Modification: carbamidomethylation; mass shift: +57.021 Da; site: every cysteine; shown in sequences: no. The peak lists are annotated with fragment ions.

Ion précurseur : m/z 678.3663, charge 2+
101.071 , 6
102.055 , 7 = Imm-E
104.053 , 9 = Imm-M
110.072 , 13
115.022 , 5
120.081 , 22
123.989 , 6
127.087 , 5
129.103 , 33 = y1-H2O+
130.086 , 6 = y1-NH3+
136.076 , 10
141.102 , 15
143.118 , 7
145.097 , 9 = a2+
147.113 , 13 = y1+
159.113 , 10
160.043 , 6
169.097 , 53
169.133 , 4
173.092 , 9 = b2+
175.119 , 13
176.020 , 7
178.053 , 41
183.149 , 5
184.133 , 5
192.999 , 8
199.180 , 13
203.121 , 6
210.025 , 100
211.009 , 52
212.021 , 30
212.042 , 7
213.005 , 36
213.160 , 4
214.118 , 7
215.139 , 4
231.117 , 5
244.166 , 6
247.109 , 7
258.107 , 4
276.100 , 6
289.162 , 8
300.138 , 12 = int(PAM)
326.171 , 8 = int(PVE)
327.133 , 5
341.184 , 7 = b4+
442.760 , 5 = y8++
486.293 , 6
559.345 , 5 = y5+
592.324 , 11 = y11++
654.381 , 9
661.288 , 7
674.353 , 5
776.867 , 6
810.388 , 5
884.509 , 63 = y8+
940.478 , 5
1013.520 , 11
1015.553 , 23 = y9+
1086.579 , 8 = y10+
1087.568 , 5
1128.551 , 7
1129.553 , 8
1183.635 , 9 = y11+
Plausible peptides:
* ATPAMPVEIEGLK	99%
Monoisotopic mass: 1354.7166 Da; Precursor mass error: +1.0 ppm; Share of listed intensity explained: 28%

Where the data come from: Species of origin: Arabidopsis thaliana. Protease used: trypsin. Spectrometer: Q Exactive Plus.